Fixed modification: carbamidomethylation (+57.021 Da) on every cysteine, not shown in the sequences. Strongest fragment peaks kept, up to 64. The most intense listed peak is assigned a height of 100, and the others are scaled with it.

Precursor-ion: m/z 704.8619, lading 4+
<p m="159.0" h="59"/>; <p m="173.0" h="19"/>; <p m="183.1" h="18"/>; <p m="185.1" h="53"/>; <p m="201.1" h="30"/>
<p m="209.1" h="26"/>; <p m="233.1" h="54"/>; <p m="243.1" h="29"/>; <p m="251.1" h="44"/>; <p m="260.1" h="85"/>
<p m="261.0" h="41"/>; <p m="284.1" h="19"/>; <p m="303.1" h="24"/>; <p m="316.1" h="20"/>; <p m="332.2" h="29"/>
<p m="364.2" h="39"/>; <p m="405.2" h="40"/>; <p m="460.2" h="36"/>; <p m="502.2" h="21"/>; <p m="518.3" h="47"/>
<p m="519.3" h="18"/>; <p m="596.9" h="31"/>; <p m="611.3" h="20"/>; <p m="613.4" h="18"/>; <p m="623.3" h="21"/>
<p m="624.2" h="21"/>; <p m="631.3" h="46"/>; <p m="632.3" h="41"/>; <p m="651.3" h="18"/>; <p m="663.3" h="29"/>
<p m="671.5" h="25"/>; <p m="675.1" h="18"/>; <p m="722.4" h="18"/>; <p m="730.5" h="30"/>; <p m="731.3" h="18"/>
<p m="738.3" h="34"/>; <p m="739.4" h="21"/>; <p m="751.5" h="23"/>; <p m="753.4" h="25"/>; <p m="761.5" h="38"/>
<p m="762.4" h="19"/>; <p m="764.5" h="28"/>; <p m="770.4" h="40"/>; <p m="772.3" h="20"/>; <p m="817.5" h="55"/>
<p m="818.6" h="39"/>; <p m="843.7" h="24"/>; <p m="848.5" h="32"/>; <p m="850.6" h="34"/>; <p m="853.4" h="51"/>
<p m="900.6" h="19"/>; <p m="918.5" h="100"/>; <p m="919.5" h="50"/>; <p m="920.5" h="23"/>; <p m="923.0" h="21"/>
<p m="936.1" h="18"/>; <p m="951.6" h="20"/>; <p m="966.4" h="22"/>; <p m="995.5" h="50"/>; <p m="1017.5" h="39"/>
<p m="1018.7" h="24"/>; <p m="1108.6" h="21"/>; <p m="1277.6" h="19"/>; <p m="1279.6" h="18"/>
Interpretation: no reliable match

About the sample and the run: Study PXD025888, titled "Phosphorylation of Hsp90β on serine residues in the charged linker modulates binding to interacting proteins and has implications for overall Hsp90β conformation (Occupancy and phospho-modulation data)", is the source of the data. Sample: Homo sapiens. Spectra were acquired on Orbitrap Fusion. Fragment m/z values are accurate only to about 0.5.